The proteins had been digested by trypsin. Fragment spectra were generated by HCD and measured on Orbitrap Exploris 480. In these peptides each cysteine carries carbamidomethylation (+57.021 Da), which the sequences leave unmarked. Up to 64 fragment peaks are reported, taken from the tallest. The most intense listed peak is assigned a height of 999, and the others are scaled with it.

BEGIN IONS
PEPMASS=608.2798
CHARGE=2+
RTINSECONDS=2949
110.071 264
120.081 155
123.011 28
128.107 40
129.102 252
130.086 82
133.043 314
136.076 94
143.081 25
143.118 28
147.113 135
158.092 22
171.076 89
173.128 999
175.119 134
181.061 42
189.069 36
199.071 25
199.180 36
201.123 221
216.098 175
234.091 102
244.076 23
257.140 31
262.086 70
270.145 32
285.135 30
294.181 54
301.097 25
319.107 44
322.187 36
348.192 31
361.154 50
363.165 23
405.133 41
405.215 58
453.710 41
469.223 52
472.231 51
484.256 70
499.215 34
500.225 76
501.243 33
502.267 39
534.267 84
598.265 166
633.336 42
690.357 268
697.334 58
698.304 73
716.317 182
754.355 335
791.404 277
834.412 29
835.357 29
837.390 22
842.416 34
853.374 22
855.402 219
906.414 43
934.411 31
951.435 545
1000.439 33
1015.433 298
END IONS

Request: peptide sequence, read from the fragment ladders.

Precursor at m/z 608.2798 and 2+, hence neutral mass 1214.545 Da.

The y ions, taken from the C-terminus, build up from water plus a proton (19.018):
y1 175.119: +156.101 = R
y2 322.187: +147.068 = F
y3 469.223: +147.036 = M(+15.99)
y4 598.265: +129.042 = E
y5 697.334: +99.069 = V
y6 754.355: +57.021 = G
y7 855.402: +101.047 = T
y8 1015.433: +160.031 = C(+57.02)
Delta mass, final y ion to intact peptide (MH+): 200.12 = a gap consistent with L/I + S, or T + V

Here is the b series, read from the N-terminus and starting from a proton (1.007):
b2 201.123: +200.116 = a gap consistent with L/I + S, or T + V
b3 361.154: +160.031 = C(+57.02)

What the steps support is (200.116 Da)CTGVEM[Oxidation]FR; they leave the rest open.

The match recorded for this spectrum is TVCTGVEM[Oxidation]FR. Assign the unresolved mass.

TV weighs 200.116, for the gap of 200.116.
The peptide's calculated mass is 1214.542 Da.

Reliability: 99%
Annotated peaks:
ion	m/z
a2	173.13
y8-64	951.44
y6	754.36
Imm-C(cam)	133.04
y8	1015.43
y7-64	791.40
y6-64	690.36
b2	201.12
y7	855.40
y4	598.27
Imm-F	120.08
y1	175.12
y4-64	534.27
y5	697.33
y3	469.22
b3	361.15
CTG internal	319.11
y5-64	633.34
y2	322.19
y8-18^2+	499.22
CTG-18 internal	301.10
y1-17	158.09
y7-18	837.39